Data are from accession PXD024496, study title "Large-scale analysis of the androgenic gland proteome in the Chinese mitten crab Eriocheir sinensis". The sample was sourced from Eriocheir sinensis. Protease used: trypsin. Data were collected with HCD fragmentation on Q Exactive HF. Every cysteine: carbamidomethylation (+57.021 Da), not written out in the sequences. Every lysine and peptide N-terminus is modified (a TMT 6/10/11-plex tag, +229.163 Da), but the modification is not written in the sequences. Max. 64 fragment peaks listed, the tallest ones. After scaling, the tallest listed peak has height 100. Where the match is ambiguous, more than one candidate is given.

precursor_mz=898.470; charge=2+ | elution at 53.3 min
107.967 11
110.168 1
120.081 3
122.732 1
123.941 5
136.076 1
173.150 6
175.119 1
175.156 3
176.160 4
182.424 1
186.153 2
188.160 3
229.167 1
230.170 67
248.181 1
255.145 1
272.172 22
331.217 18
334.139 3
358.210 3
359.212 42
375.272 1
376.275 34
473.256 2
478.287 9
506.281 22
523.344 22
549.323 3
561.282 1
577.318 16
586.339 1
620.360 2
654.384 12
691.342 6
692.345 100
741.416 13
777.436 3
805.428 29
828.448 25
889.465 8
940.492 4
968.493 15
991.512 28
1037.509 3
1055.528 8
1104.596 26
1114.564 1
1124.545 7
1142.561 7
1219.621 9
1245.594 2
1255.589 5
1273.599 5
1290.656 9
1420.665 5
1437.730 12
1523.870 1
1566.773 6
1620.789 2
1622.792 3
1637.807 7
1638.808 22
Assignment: EFADIYSSMFK
Confidence in the match: 0.99
Other candidates: none close
Formula: C78[13C]8H128N14[15N]2O23S; Explained intensity: 82%; Cleavages seen: 10 of 10; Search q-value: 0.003; From protein: Elongation factor 2 (EF2, I0CF14); Residues: 230-240
Fragment ions:
| m/z | ion |
|---|---|
| 376.275 | y1+ |
| 523.344 | y2+ |
| 654.384 | y3+ |
| 741.416 | y4+ |
| 828.448 | y5+ |
| 991.512 | y6+ |
| 1104.596 | y7+ |
| 1219.621 | y8+ |
| 1290.656 | y9+ |
| 1437.730 | y10+ |
| 359.212 | b1+ |
| 506.281 | b2+ |
| 577.318 | b3+ |
| 692.345 | b4+ |
| 805.428 | b5+ |
| 968.493 | b6+ |
| 1055.528 | b7+ |
| 1142.561 | b8+ |
| 1273.599 | b9+ |
| 1420.665 | b10+ |
| 1037.509 | b7-H2O+ |
| 1124.545 | b8-H2O+ |
| 1255.589 | b9-H2O+ |
| 331.217 | a1+ |
| 478.287 | a2+ |
| 549.323 | a3+ |
| 777.436 | a5+ |
| 940.492 | a6+ |
| 1114.564 | a8+ |
| 1245.594 | a9+ |
| 889.465 | precursor-H2O++ |
| 334.139 | internal FAD |
| 120.081 | F immonium |
| 136.076 | Y immonium |
| 230.170 | tag ion |